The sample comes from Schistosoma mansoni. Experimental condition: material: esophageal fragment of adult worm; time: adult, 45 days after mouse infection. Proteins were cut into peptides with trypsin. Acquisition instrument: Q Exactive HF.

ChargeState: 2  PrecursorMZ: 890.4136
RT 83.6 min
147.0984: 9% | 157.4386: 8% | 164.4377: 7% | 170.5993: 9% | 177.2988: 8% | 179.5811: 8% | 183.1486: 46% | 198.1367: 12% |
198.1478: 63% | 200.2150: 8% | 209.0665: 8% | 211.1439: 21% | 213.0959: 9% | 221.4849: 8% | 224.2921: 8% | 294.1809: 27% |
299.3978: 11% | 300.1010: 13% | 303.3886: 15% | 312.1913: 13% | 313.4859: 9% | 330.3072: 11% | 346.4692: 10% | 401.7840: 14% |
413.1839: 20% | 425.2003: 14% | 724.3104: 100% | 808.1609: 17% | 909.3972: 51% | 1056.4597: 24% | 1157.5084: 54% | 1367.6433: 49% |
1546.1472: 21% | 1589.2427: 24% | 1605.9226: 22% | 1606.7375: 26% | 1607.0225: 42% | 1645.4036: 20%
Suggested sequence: [Gln->pyro-Glu]-QGMLPLTFANPSDYDK 0.90
Modifications: cyclisation to pyroglutamate on the N-terminus; Molecular formula: C80H118N18O26S; Theoretical neutral mass: 1778.8185 Da; Matched intensity: 44%; Taxon: Schistosoma mansoni
Fragment ions: y3 (425.2003); y6 (724.3104); y8 (909.3972); y9 (1056.4597); y10 (1157.5084); y12 (1367.6433); b3 (300.1010); b4 (413.1839); int. PLT-H2O (294.1809); int. PLT (312.1913)